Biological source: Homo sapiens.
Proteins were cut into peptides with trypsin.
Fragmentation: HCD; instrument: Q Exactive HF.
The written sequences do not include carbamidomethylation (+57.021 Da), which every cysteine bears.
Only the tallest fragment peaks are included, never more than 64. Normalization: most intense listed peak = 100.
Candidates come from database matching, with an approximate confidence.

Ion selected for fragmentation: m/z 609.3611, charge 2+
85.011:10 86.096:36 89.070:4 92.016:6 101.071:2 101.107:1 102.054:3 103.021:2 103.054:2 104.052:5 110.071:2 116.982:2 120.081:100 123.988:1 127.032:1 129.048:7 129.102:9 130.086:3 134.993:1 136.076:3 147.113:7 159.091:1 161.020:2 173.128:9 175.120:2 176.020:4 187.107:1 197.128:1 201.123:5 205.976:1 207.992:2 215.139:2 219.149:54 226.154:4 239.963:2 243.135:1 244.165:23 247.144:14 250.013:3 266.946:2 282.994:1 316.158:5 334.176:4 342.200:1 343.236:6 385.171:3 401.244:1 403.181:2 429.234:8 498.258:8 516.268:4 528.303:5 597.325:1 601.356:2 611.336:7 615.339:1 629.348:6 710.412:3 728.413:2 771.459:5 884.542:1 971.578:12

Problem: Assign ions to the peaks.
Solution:
ion	m/z
imm. L/I	86.096
imm. K	101.107
imm. F	120.081
y1-H2O	129.102
y1-NH3	130.086
y1	147.113
internal SI-CO	173.128
internal VS	187.107
internal VP	197.128
internal SI	201.123
a2	219.149
y2-H2O	226.154
y2	244.165
b2	247.144
b3	334.176
internal DLL	342.200
y3	343.236
internal SISD	403.181
internal ISDL	429.234
y7	771.459
y8	884.542
y9	971.578

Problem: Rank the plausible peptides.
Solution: FVSISDLLVPK
Certainty: high, 99%

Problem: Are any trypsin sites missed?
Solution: None present.